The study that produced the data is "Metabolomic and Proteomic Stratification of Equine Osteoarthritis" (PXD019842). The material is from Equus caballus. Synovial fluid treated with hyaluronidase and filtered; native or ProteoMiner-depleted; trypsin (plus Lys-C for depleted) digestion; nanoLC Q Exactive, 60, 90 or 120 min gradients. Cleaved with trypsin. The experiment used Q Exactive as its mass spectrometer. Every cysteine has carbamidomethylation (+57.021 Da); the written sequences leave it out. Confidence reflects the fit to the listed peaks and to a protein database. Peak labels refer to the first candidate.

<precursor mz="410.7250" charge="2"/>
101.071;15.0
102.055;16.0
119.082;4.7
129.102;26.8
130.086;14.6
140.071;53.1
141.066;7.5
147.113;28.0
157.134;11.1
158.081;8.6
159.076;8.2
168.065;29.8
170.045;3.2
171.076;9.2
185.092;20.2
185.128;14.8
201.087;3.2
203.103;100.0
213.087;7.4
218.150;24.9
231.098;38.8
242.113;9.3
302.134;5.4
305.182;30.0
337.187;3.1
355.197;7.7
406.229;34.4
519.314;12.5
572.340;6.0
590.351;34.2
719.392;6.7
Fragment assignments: y1 +K at 147.113 | y2 +A at 218.150 | y3 +S at 305.182 | y4 +T at 406.229 | y5 +L at 519.314 | y6 +A at 590.351 | y7 +E at 719.392 | b2 +TE at 231.098 | b3 +A at 302.134 | y1-H2O at 129.102 | y1-NH3 at 130.086 | y6-H2O at 572.340 | b2-H2O at 213.087 | a2 at 203.103 | internal-SA-H2O at 141.066 | internal-AL-CO at 157.134 | internal-SA at 159.076 | internal-AL at 185.128 | internal-EA at 201.087 | immonium E at 102.055
Ranked matches:
#1 TEALTSAK (very strong, 99%)
Formula: C34H61N9O14
Error: +2.0 ppm
Explained intensity: 72%
Bond coverage: 7 of 7
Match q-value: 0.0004
Neutral mass: 819.435 Da